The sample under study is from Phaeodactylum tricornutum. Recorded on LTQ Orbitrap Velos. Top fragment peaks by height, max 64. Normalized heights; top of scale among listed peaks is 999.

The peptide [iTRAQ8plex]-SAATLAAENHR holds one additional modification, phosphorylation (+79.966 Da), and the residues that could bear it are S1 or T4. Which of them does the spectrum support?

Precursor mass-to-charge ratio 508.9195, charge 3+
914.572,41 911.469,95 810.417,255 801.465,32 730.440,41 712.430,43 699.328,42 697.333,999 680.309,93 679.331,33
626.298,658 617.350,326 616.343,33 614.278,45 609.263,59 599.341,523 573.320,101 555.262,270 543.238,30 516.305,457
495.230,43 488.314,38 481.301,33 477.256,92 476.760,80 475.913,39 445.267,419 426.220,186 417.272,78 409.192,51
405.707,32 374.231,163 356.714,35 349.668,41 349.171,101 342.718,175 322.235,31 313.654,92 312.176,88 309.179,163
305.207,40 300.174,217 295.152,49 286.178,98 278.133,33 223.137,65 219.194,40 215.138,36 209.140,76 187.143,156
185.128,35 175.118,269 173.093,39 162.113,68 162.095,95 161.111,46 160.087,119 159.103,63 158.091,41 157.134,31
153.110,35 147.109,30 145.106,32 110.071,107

Checked against b2 at 543.238, b3 at 614.278 and y8 at 911.469: S1 fits, no fit for T4. The site of modification is S1; the peptide is [iTRAQ8plex]-S[Phospho]AATLAAENHR.

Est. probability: 0.99
Labelled peaks: imm(H) at 110.071 | LA-CO internal at 157.134 | y1-NH3 at 158.091 | AT internal at 173.093 | y1 at 175.118 | LA internal at 185.128 | TL-CO internal at 187.143 | TL internal at 215.138 | y4²⁺ at 278.133 | ATL internal at 286.178 | y2-NH3 at 295.152 | whole tag at 305.207 | y2 at 312.176 | y5²⁺ at 313.654 | y6²⁺ at 349.171 | y6²⁺ M+1 at 349.668 | y7²⁺ at 405.707 | y3-NH3 at 409.192 | y3 at 426.220 | b2-H3PO4 at 445.267 | b3-H3PO4 at 516.305 | b2 at 543.238 | y4 at 555.262 | y5-NH3 at 609.263 | b3 at 614.278 | b4-H3PO4 at 617.350 | y5 at 626.298 | y6-H2O at 679.331 | y6-NH3 at 680.309 | y6 at 697.333 | b5-H3PO4 at 730.440 | b6-H3PO4 at 801.465 | y7 at 810.417 | y8 at 911.469